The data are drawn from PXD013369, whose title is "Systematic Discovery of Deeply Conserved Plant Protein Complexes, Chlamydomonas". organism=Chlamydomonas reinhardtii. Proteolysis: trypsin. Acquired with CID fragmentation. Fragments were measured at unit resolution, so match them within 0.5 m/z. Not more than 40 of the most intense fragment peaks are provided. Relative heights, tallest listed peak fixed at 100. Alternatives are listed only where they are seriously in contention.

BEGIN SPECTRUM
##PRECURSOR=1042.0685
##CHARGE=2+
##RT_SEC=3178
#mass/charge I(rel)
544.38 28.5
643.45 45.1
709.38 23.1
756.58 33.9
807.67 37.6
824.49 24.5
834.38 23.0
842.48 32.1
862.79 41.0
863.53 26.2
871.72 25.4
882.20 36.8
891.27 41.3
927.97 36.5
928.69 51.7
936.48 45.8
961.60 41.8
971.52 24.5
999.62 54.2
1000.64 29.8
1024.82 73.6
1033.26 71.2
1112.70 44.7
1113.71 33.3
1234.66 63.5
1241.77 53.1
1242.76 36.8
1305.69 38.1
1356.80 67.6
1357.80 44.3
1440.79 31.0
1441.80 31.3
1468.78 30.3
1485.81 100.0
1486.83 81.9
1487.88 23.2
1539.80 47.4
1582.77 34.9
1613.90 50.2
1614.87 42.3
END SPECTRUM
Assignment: EVLQKEDELNEIVQLVGK (prob. 0.99)
Modified residues: none; Formula: C91H155N23O32; Theoretical neutral mass: 2082.1208 Da; Share of listed intensity explained: 68%; Bonds covered: 12 of 17; Organism: Chlamydomonas reinhardtii; Residues the ladder does not order: E1-V2, N10-E11, L15-K18
Peak labels:
  544.38 y5
  643.45 y6
  709.38 b6-H2O
  756.58 y7
  807.67 y14++
  824.49 b7-H2O
  834.38 b14++
  842.48 b7
  871.72 y15++
  927.97 y16++
  971.52 b8
  999.62 y9
  1000.64 y9 isotope
  1033.26 parent-H2O++
  1112.70 y10
  1113.71 y10 isotope
  1241.77 y11
  1242.76 y11 isotope
  1356.80 y12
  1357.80 y12 isotope
  1440.79 b12
  1441.80 b12 isotope
  1485.81 y13
  1486.83 y13 isotope
  1539.80 b13
  1613.90 y14
  1614.87 y14 isotope